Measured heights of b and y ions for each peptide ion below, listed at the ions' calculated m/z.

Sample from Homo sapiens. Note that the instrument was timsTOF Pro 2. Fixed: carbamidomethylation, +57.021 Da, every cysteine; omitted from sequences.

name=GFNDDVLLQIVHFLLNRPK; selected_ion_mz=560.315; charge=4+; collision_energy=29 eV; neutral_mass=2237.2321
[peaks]
400.267:1000[y3] 514.310:234[y4] 549.194:340[b5] 562.340:213[y9^2] 618.882:532[y10^2] 627.394:553[y5] 739.454:426[y12^2] 740.478:617[y6]
795.996:511[y13^2] 887.546:298[y7] 1123.673:213[y9]

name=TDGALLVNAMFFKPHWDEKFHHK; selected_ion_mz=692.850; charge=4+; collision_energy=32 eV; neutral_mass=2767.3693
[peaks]
274.103:151[b3] 345.140:151[b4] 458.225:818[b5] 568.299:1000[y4] 571.309:151[b6] 670.377:348[b7] 744.878:636[y11^2] 784.420:151[b8]
891.947:606[y13^2] 940.464:303[y7] 957.467:545[y14^2] 1050.007:379[y16^2] 1099.541:197[y17^2] 1101.046:197[b19^2] 1126.543:151[y8] 1360.655:318[y10]

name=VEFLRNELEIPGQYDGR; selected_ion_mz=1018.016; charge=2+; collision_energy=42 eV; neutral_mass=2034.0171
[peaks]
645.372:579[b5] 792.363:1000[y7] 905.448:579[y8] 1001.541:1000[b8] 1130.584:631[b9] 1243.668:974[b10] 1688.864:290[b14]

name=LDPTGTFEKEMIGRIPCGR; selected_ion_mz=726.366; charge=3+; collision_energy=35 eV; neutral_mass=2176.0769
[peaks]
326.171:154[b3] 464.761:800[y8^2] 484.240:815[b5] 489.224:523[y4] 530.281:846[y9^2] 585.288:338[b6] 594.802:877[y10^2] 602.308:200[y5]
658.850:508[y11^2] 723.371:631[y12^2] 796.905:400[y13^2] 847.429:1000[y14^2] 875.940:569[y15^2] 926.464:539[y16^2] 974.990:554[y17^2] 1032.504:492[y18^2]

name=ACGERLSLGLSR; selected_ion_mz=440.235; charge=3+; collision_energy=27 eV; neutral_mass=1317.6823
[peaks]
262.151:92[y2] 287.624:366[b5^2] 289.096:44[b3] 432.257:275[y4] 451.283:127[y8^2] 515.804:243[y9^2] 544.315:1000[y10^2] 545.341:183[y5]
574.240:48[b5] 624.330:418[y11^2] 632.373:354[y6] 745.457:88[y7] 774.356:187[b7] 1057.546:96[b10]

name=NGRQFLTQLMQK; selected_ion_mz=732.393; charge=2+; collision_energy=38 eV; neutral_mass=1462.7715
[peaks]
328.173:1000[b3] 456.231:944[b4] 603.300:833[b5] 647.354:407[y5] 716.384:426[b6] 817.432:926[b7] 945.490:537[b8] 1058.574:185[b9]
1189.615:222[b10] 1317.673:537[b11]

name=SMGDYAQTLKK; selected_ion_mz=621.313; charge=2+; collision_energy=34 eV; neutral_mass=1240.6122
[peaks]
275.208:730[y2] 391.128:333[b4] 489.340:667[y4] 617.398:159[y5] 625.229:587[b6] 688.435:1000[y6] 851.499:159[y7] 966.525:540[y8]
1023.547:667[y9]

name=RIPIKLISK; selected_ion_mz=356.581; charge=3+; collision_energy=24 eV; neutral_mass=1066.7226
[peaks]
234.145:1000[y2] 270.192:679[b2] 347.229:702[y3] 367.245:643[b3] 460.313:738[y4] 461.316:274[b8^2] 480.329:750[b4] 588.408:702[y5]
608.424:774[b5] 721.508:119[b6]